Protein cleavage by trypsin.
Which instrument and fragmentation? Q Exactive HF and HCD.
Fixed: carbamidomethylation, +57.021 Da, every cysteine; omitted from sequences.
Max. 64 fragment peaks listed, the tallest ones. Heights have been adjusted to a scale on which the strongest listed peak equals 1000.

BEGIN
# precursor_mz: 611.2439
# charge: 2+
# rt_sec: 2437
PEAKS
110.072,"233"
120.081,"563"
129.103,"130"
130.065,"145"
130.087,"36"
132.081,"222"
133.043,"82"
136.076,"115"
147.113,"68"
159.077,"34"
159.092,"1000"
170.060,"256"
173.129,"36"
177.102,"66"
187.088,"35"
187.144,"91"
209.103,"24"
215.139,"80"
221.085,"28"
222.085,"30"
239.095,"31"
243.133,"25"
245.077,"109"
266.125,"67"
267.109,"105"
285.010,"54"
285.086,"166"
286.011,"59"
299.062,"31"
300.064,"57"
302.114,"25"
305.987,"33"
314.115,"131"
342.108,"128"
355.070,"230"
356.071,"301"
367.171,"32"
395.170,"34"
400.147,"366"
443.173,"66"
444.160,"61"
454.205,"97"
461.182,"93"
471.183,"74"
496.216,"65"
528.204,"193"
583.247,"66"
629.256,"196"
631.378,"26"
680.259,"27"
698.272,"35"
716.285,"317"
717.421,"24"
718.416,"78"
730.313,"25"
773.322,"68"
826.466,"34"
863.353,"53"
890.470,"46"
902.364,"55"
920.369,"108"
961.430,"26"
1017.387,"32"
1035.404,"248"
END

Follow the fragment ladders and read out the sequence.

Precursor (2+) at m/z 611.2439: neutral mass 1220.473 Da.

Beginning at water plus a proton (19.018), read the y ions from the C-terminus:
y 400.147: +381.129 = a stretch of undetermined residues
y 471.183: +71.036 = A
y 528.204: +57.021 = G
y 629.256: +101.052 = T
y 716.285: +87.029 = S
y 863.353: +147.068 = F
y 920.369: +57.016 = G
y 1035.404: +115.035 = D
Going from the last y ion to the whole peptide (MH+): 186.08 = W

Putting the steps together: WDGFSTGA<gap 381.129>. This is not a full sequence.

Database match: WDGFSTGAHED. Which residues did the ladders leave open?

HED accounts for the 381.129 gap (calc. 381.128).
Whole peptide: calculated 1220.473 Da, measured 1220.473.

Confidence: near certain, 99%
Fragment assignments:
y3	400.147
y4	471.183
y5	528.204
y6	629.256
y7	716.285
y8	863.353
y9	920.369
y10	1035.404
b2	302.114
y2-H2O	245.077
y7-H2O	698.272
y9-H2O	902.364
y10-H2O	1017.387
int TG	159.077
int AH	209.103
int GAH	266.125
int HE	267.109
int TGAH	367.171
int GAHE	395.170
imm. H	110.072
imm. F	120.081
imm. W	159.092